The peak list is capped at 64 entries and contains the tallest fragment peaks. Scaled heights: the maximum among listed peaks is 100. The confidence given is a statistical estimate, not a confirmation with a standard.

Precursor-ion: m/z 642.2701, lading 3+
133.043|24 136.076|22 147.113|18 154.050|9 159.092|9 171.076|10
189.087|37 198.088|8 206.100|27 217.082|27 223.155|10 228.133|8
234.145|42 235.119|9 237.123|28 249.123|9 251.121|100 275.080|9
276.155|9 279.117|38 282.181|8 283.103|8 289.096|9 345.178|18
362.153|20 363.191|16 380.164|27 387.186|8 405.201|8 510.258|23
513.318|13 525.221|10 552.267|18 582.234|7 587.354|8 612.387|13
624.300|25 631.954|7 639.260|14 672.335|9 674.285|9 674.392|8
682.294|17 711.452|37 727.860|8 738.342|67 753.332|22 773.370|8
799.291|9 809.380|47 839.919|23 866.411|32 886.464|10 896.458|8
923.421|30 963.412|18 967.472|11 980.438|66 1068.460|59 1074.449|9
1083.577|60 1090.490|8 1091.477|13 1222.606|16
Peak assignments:
m/z 147.11: y1
m/z 234.15: y2
m/z 363.19: y3
m/z 510.26: y4
m/z 624.30: y5
m/z 738.34: y6
m/z 809.38: y7
m/z 923.42: y8
m/z 980.44: y9
m/z 279.12: b2
m/z 380.16: b3
m/z 345.18: y3-H2O
m/z 963.41: y9-NH3
m/z 1090.49: y10-H2O
m/z 1091.48: y10-NH3
m/z 362.15: b3-H2O
m/z 525.22: b4-H2O
m/z 582.23: b5-H2O
m/z 639.26: b6-H2O
m/z 799.29: b7-H2O
m/z 251.12: a2
m/z 189.09: internal ES-CO
m/z 217.08: internal ES
m/z 249.12: internal FT
m/z 275.08: internal GGC[+57.0215]
m/z 289.10: internal C[+57.0215]Q
m/z 133.04: imm(C(cam))
m/z 136.08: imm(Y)
Top hit: MFTYGGC[+57.0215]QGNANNFESK
Confidence in the match: near certain, 99%
Modified residues: carbamidomethylation on C7
Share of listed intensity explained: 57%
Precursor neutral mass: 1923.788 Da

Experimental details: Taxonomy: Nematostella vectensis. Proteolysis was carried out with trypsin. The peptides were measured on Q Exactive. Fragment m/z values are singly charged equivalents where a charge could be assigned, and as recorded otherwise.